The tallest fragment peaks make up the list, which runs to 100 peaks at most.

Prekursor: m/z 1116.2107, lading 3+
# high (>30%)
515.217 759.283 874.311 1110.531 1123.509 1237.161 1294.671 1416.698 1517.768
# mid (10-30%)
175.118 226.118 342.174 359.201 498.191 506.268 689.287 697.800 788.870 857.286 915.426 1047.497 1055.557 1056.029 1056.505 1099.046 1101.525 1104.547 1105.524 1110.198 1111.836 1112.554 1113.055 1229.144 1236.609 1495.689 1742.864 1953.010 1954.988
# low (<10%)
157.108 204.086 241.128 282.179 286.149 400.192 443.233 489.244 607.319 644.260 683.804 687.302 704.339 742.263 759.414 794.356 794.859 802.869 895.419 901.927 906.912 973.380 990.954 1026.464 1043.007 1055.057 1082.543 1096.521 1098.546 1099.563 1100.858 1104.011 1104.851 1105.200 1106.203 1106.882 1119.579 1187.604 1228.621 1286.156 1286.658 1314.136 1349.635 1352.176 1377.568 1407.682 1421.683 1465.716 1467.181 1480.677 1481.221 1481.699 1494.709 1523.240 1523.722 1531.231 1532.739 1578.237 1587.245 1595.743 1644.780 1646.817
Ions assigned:
* 175.118 = y_1 +R
* 359.201 = y_3 +PS
* 506.268 = y_4 +F
* 607.319 = y_5 +T
* 895.419 = y_8 +SSN
* 1026.464 = y_9 +M
* 1123.509 = y_10 +P
* 1236.609 = y_11 +L
* 1517.768 = y_14 +PAL
* 1742.864 = y_16 +PQ
* 1953.010 = y_18 +PL
* 1055.057 = y_19 2+ +R
* 1187.604 = y_21 2+ +HQ
* 1237.161 = y_22 2+ +V
* 1294.671 = y_23 2+ +D
* 1352.176 = y_24 2+ +D
* 1416.698 = y_25 2+ +E
* 1531.231 = y_27 2+ +ND
* 1595.743 = y_28 2+ +E
* 286.149 = b_2 +RE
* 400.192 = b_3 +N
* 515.217 = b_4 +D
* 644.260 = b_5 +E
* 759.283 = b_6 +D
* 874.311 = b_7 +D
* 973.380 = b_8 +V
* 697.800 = b_11 2+ +HQR
* 802.869 = b_13 2+ +PL
* 915.426 = b_15 2+ +PQ
* 1112.554 = b_19 2+
* 1494.709 = b_26 2+
* 157.108 = y_1-H2O
* 342.174 = y_3-NH3
* 489.244 = y_4-NH3
* 704.339 = y_6-NH3
* 1286.156 = y_23-NH3 2+
* 1407.682 = y_25-H2O 2+
* 1465.716 = y_26-NH3 2+
* 1587.245 = y_28-NH3 2+
* 498.191 = b_4-NH3
* 742.263 = b_6-NH3
* 857.286 = b_7-NH3
* 1377.568 = b_11-NH3
* 689.287 = b_11-NH3 2+
* 794.356 = b_13-NH3 2+
* 906.912 = b_15-NH3 2+
* 990.954 = b_17-NH3 2+
* 1047.497 = b_18-NH3 2+
* 1578.237 = b_28-NH3 2+
* 1110.198 = prec-H2O 3+
* 1110.531 = prec-NH3 3+
* 226.118 = PQ internal
* 282.179 = PAL internal
* 794.859 = b_13-NH3 2+ M+1
* 1055.557 = y_19 2+ M+1
* 1113.055 = b_19 2+ M+1
* 1286.658 = y_23-NH3 2+ M+1
ID: RENDEDDVHQRPLPQPALLPMSSNTFPSR
Reliability: 99%
Could also be: -
Elemental formula: C142H224N44O48S
Calculated mass: 3345.6160 Da
Error: -1.7 ppm
Protein: Lymphocyte cytosolic protein 2 (LCP2, Q13094)
Position in protein: 317-345
Species: Homo sapiens
Order not fixed by the main ion series: H9-Q10, P12-L13, P14-Q15, P16-L18, S22-N24, P27-S28

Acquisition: The sample originates from Homo sapiens. Recorded for this sample: strain: HEK293T; material: virus-like particles; genotype: GAG-unrelated bait (control). The peptides come from proteins digested with trypsin. Fragmentation type: HCD.